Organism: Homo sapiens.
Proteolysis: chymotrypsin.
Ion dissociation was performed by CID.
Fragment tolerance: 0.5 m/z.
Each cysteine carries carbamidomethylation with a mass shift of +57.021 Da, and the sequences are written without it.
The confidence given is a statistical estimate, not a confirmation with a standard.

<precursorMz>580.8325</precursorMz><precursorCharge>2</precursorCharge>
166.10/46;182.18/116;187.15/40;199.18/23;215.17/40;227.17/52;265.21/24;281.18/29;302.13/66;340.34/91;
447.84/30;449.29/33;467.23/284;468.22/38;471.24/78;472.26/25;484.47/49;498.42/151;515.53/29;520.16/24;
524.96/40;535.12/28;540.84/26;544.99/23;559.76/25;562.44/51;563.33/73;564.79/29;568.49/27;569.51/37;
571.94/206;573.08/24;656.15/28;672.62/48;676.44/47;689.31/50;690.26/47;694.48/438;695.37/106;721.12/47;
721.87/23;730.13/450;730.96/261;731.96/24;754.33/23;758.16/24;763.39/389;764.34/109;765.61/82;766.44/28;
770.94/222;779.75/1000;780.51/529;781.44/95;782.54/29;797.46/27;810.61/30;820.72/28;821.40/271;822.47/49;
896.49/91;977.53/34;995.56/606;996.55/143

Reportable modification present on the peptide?
None to report.

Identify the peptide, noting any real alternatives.
  LLLGPSISDVF, probability 99%

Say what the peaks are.
  166.10 y1
  199.18 a2
  227.17 b2
  265.21 y2
  340.34 b3
  449.29 y4-H2O
  467.23 y4
  468.22 y4 13C
  563.33 b6-H2O
  571.94 prec-H2O++
  676.44 b7-H2O
  694.48 b7
  695.37 b7 13C
  763.39 b8-H2O
  764.34 y7
  821.40 y8
  822.47 y8 13C
  896.49 b9
  977.53 b10-H2O
  995.56 b10
  996.55 b10 13C

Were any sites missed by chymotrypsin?
It contains 3, located after L1, L2 and L3.

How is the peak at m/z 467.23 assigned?
m/z 467.23 is assigned as y4, that is, the last 4 residues (SDVF), charge 1+.